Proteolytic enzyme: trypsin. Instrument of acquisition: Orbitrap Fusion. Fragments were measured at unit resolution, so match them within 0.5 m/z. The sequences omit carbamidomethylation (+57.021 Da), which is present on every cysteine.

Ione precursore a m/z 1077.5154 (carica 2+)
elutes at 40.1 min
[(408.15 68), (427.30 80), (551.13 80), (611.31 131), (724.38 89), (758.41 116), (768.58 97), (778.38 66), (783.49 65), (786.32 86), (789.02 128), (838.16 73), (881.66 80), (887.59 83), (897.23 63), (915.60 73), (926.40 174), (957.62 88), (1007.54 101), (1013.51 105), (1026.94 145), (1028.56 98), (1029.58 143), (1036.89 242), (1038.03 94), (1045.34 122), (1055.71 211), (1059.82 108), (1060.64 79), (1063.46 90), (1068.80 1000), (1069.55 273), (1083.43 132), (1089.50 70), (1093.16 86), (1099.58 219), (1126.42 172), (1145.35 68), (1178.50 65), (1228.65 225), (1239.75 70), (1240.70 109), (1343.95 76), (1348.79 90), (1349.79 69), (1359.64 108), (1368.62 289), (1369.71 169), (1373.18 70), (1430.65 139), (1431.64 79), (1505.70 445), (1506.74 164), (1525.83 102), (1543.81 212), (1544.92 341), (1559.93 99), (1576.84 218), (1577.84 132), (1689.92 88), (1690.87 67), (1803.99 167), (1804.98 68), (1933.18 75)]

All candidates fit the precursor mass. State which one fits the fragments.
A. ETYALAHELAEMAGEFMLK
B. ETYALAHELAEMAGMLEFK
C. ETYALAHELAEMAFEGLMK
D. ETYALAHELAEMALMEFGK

D.

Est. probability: 0.99
Labelled peaks: 611.31 y5, 724.38 y6, 926.40 y8, 1055.71 y9, 1126.42 y10, 1239.75 y11, 1368.62 y12, 1505.70 y13, 1576.84 y14, 789.02 y14++, 1689.92 y15, 786.32 b7, 915.60 b8, 1028.56 b9, 1099.58 b10, 1228.65 b11, 1359.64 b12, 1430.65 b13, 1543.81 b14, 838.16 b15++, 1803.99 b16, 778.38 y7-NH3, 768.58 b7-H2O, 897.23 b8-H2O, 1525.83 b14-H2O, 758.41 a7, 887.59 a8, 1068.80 precursor-H2O++, 1369.71 y12 13C, 1431.64 b13 13C, 1506.74 y13 13C, 1577.84 y14 13C, 1690.87 y15 13C, 1804.98 b16 13C